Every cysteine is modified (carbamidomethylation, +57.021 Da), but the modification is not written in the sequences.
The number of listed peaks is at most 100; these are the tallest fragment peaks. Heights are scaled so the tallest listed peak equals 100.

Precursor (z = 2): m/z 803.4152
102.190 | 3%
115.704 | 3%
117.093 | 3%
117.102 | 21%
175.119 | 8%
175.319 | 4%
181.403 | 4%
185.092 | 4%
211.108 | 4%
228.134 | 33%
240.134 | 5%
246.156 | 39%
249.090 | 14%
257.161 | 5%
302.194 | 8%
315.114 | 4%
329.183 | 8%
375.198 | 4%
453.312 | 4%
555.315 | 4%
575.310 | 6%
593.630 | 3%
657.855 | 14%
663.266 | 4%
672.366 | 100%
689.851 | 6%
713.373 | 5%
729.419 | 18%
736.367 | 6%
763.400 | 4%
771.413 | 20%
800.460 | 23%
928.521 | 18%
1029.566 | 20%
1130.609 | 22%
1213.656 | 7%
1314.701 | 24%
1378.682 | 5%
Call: VQTM[+15.9949]TTQKPSLEAR
Chance of being right: 0.99
Mods: oxidation on M4
Molecular formula: C66H116N20O24S
Theoretical neutral mass: 1604.8192 Da
Error: -2.1 ppm
Explained intensity: 78%
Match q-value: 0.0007
Order not fixed by the main ion series: V1-Q2, S10-L11
Labelled peaks:
  175.119 y1
  185.092 int. PS
  211.108 b2-17
  228.134 b2
  246.156 y2
  249.090 int. TM[+15.9949]
  257.161 int. QK
  329.183 b3
  375.198 y3
  575.310 y5
  657.855 y12-64^2
  672.366 y6
  689.851 y12^2
  771.413 precursor-64^2
  800.460 y7
  928.521 y8
  1029.566 y9
  1130.609 y10
  1213.656 y11-64
  1314.701 y12-64

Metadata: Sample: Phaeodactylum tricornutum. Sample details: strain: Pt1 CCMP2561; material: cells; time: 7 days. Protease: trypsin. Which instrument and fragmentation? Q Exactive HF and HCD.